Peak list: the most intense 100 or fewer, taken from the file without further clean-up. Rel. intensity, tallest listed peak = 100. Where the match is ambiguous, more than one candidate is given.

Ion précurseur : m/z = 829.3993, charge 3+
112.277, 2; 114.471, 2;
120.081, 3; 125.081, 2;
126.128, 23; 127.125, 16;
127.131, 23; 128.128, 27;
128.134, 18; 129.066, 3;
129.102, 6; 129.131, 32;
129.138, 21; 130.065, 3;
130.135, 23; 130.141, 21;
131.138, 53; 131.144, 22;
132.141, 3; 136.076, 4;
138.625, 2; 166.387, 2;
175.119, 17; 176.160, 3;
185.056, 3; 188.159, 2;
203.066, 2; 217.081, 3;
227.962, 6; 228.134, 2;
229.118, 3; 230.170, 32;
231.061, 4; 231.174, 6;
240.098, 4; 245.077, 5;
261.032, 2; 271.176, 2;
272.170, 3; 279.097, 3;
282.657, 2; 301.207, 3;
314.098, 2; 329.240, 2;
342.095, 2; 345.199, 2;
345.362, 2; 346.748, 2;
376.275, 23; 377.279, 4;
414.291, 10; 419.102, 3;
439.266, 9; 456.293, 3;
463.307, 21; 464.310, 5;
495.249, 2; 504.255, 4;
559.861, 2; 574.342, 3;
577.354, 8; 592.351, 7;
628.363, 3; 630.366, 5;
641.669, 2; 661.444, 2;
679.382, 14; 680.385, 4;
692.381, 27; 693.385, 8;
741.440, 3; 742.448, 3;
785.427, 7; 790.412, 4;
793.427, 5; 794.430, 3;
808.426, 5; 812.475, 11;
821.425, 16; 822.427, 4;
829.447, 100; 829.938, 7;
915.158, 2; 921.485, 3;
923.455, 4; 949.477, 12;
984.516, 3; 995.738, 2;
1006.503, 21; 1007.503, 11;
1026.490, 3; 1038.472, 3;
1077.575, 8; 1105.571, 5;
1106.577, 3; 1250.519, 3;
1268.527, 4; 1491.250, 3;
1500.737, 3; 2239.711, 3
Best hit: [TMT6plex]-ALYDEQGVIDDDDESESK[TMT6plex]
Match probability: 0.99
Molecular formula: C99[13C]8H166N22[15N]2O43
Calculated monoisotopic mass: 2485.1750 Da
Error: +0.4 ppm
Explained intensity: 69%
Backbone bonds with an ion: 16 of 17
Protein match: J domain-containing protein CG6693 (CG6693, Q9VGR7)
Location: 76-93
Matched peaks:
  126.128 reporter
  127.125 reporter
  127.131 reporter
  128.128 reporter
  128.134 reporter
  129.131 reporter
  129.138 reporter
  130.135 reporter
  130.141 reporter
  131.138 reporter
  131.144 reporter
  132.141 reporter M+1
  136.076 Imm-Y
  203.066 internal DD-CO
  217.081 internal ES
  229.118 internal ID
  230.170 tag ion
  231.061 internal DD
  231.174 tag ion M+1
  245.077 internal DE
  279.097 internal YD
  301.207 b1
  376.275 y1
  377.279 y1 M+1
  414.291 b2
  463.307 y2
  464.310 y2 M+1
  574.342 y3-H2O
  577.354 b3
  592.351 y3
  679.382 y4
  680.385 y4 M+1
  692.381 b4
  693.385 b4 M+1
  790.412 y5-H2O
  793.427 a5
  794.430 a5 M+1
  808.426 y5
  821.425 b5
  822.427 b5 M+1
  921.485 a6
  923.455 y6
  949.477 b6
  1006.503 b7
  1007.503 b7 M+1
  1038.472 y7
  1077.575 a8
  1105.571 b8
  1106.577 b8 M+1
  1250.519 y9-H2O
  1268.527 y9

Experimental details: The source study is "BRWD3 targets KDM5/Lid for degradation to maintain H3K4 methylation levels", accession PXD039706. Source species: Drosophila melanogaster. Proteolysis was carried out with trypsin. Instrument: Orbitrap Fusion (fragmentation by HCD).